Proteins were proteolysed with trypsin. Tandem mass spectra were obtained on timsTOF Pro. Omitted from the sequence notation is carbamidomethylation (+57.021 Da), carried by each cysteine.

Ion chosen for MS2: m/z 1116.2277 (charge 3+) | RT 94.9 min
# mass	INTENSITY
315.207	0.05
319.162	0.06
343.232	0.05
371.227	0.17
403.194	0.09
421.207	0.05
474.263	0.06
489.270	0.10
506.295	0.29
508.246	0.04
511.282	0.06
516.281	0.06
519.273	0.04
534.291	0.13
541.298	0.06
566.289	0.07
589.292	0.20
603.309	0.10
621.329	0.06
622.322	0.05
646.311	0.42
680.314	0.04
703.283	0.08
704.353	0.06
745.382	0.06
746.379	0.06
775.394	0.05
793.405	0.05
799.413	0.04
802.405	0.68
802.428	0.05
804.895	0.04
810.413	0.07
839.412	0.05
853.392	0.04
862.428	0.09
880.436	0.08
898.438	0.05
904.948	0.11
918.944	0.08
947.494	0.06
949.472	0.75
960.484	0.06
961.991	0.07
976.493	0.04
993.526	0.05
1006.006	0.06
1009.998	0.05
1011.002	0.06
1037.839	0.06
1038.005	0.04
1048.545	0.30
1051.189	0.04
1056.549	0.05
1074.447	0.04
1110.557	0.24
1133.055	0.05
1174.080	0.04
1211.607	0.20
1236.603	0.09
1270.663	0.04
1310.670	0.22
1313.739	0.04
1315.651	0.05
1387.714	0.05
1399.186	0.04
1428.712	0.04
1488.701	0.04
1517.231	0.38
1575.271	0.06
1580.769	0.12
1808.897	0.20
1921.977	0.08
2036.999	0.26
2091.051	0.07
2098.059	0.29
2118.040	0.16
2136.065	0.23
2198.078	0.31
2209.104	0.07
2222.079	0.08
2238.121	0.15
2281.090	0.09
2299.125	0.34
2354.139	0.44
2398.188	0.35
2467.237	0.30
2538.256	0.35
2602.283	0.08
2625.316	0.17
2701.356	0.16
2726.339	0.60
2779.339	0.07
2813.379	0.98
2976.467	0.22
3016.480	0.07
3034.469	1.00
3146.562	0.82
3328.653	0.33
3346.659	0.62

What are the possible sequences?
* SLLGYSTSALDQTDDKLLDVYVFGVGDNVNK, probability 0.99

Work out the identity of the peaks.
a4 = 343.23 | b4 = 371.23 | internal LGYS = 421.21 | y4 = 474.26 | a5 = 506.30 | b5-H2O = 516.28 | b5 = 534.29 | y5 = 589.29 | b6-H2O = 603.31 | b6 = 621.33 | y6 = 646.31 | b7-H2O = 704.35 | y7 = 745.38 | y8 = 802.41 | b16-H2O++ = 839.41 | b9-H2O = 862.43 | b9 = 880.44 | b17++ = 904.95 | y9 = 949.47 | b10 = 993.53 | b19-H2O++ = 1010.00 | y10 = 1048.55 | parent-NH3+++ = 1110.56 | y11 = 1211.61 | b12 = 1236.60 | y12 = 1310.67 | b27-NH3++ = 1428.71 | y27++ = 1488.70 | y28++ = 1517.23 | b17 = 1808.90 | b18 = 1921.98 | b19 = 2037.00 | b20-H2O = 2118.04 | b20 = 2136.07 | y20-NH3 = 2222.08 | b21-H2O = 2281.09 | b21 = 2299.13 | y21 = 2354.14 | b22 = 2398.19 | y22 = 2467.24 | y23 = 2538.26 | b24 = 2602.28 | y24 = 2625.32 | b25 = 2701.36 | y25 = 2726.34 | y26 = 2813.38 | y27 = 2976.47 | y28-NH3 = 3016.48 | y29 = 3146.56 | parent = 3346.66

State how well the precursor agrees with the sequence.
Compared with the calculated m/z (1116.2278), the error amounts to -0.1 ppm.

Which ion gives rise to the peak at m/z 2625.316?
The identity of the m/z 2625.316 peak is y24: the last 24 residues (SALDQTDDKLLDVYVFGVGDNVNK), charge 1+.

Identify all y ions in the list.
y4, y5, y6, y7, y8, y9, y10, y11, y12, y21, y22, y23, y24, y25, y26, y27, y28 and y29.